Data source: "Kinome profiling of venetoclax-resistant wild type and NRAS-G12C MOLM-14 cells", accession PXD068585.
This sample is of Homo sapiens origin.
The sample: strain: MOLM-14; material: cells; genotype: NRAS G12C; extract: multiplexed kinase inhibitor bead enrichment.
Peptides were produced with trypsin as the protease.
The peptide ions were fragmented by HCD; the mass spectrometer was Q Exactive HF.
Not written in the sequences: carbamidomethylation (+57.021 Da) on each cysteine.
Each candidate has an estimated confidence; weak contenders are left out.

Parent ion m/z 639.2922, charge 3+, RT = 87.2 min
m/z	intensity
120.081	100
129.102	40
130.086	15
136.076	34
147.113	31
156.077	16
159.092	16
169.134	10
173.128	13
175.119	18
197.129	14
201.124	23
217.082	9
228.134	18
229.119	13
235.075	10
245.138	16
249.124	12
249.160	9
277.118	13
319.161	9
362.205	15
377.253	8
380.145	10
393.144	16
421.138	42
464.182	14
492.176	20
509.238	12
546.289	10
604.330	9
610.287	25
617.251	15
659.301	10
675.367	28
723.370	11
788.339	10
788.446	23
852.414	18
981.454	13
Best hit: VQSTQDEFEELTM[Oxidation]SQK
How sure: near certain, 99%
Competing matches: n/a
Modified residues: oxidation on M13
Formula: C79H126N20O33S
Error: +1.6 ppm
Bond coverage: 10 of 15
From protein: Deoxycytidine kinase (DCK, P27707)
Location: 61-76
Protein's organism: Homo sapiens
Precursor neutral mass: 1914.855 Da
Residues the ladder does not order: V1-Q2, S3-D6, S14-Q15
Identified fragments:
120.081	100	immonium F
129.102	40	y1-H2O
130.086	15	y1-NH3
136.076	34	unassigned
147.113	31	y1
156.077	16	unassigned
159.092	16	unassigned
169.134	10	unassigned
173.128	13	unassigned
175.119	18	unassigned
197.129	14	unassigned
201.124	23	unassigned
217.082	9	unassigned
228.134	18	b2
229.119	13	unassigned
235.075	10	unassigned
245.138	16	unassigned
249.124	12	unassigned
249.160	9	unassigned
277.118	13	unassigned
319.161	9	unassigned
362.205	15	y3
377.253	8	unassigned
380.145	10	unassigned
393.144	16	unassigned
421.138	42	unassigned
464.182	14	int TM[Oxidation]SQ
492.176	20	unassigned
509.238	12	y4
546.289	10	y5-CH4SO
604.330	9	unassigned
610.287	25	y5
617.251	15	unassigned
659.301	10	b6
675.367	28	unassigned
723.370	11	y6
788.339	10	b7
788.446	23	unassigned
852.414	18	y7
981.454	13	y8